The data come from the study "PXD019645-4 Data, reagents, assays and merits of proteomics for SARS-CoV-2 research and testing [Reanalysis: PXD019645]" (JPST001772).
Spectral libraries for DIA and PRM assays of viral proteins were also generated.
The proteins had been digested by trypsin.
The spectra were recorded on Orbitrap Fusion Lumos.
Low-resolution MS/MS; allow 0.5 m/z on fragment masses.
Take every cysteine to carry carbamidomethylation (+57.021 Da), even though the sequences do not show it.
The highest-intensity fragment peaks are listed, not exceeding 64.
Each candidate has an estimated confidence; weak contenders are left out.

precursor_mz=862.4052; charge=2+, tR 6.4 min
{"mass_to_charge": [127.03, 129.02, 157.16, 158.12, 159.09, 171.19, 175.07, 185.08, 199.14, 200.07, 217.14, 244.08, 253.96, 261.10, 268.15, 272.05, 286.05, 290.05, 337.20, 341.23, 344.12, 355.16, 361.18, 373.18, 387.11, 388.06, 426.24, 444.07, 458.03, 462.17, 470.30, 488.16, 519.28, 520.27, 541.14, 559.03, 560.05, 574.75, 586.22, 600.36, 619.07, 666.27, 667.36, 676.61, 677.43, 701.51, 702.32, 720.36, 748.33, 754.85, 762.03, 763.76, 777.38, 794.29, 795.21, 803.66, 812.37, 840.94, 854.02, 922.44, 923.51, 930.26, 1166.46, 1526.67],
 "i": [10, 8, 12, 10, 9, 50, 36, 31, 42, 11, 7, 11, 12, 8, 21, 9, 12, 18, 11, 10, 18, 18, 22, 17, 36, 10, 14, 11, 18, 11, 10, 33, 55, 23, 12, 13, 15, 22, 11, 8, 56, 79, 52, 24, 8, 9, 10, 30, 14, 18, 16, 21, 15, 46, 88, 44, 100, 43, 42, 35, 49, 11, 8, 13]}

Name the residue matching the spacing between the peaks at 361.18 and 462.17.
The gap amounts to 100.99; the matching residue is threonine (T) at residue mass 101.05.

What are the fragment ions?
m/z 175.07: y1+ +R
m/z 361.18: y2+ +W
m/z 462.17: y3+ +T
m/z 519.28: y4+ +G
m/z 666.27: y5+ +F
m/z 794.29: y6+ +Q
m/z 922.44: y7+ +K
m/z 619.07: y10++ +AQD
m/z 676.61: y11++ +D
m/z 812.37: y14++ +PSS
m/z 199.14: b2+ +TP
m/z 286.05: b3+ +S
m/z 373.18: b4+ +S
m/z 488.16: b5+ +D
m/z 930.26: b9+
m/z 157.16: y1-H2O+
m/z 344.12: y2-NH3+
m/z 777.38: y6-NH3+
m/z 268.15: b3-H2O+
m/z 355.16: b4-H2O+
m/z 541.14: b6-H2O+
m/z 171.19: a2+
m/z 159.09: imm(W)
m/z 520.27: y4+ isotope

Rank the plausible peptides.
TPSSDAQDKQFGTWR
Assignment confidence: 99%
Alternatives: none found

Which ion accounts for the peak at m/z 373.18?
m/z 373.18, ion b4+, the first 4 residues (TPSS), charge 1+.